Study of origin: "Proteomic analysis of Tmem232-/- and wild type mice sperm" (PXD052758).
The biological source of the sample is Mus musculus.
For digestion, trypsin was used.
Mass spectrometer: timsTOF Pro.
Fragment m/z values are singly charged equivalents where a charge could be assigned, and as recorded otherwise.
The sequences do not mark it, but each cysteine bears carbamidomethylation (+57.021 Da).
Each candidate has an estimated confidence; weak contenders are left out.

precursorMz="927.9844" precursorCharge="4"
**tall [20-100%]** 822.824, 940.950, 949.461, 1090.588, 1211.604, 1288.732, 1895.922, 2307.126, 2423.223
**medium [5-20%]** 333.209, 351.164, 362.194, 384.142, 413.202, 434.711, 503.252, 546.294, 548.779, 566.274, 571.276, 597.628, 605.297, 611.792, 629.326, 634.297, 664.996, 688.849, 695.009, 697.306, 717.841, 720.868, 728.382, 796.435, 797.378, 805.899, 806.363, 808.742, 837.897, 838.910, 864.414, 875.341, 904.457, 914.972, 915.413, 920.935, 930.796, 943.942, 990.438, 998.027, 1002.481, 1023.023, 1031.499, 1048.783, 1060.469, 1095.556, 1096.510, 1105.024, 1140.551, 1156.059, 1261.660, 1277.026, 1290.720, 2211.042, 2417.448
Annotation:
* 1090.588 = y9
* 1288.732 = y11
* 1895.922 = b20
* 664.996 = b21+++
* 1105.024 = b23++
* 503.252 = b10-NH3++
* 1031.499 = b22-H2O++
* 1096.510 = b23-NH3++
* 571.276 = int. PSLSAD
Assignment: SVHPSLSADKPQGATSSSSAPSEVIVVPLYLVNTDR
Match confidence: low, 60%
Observed mass: 3707.908 Da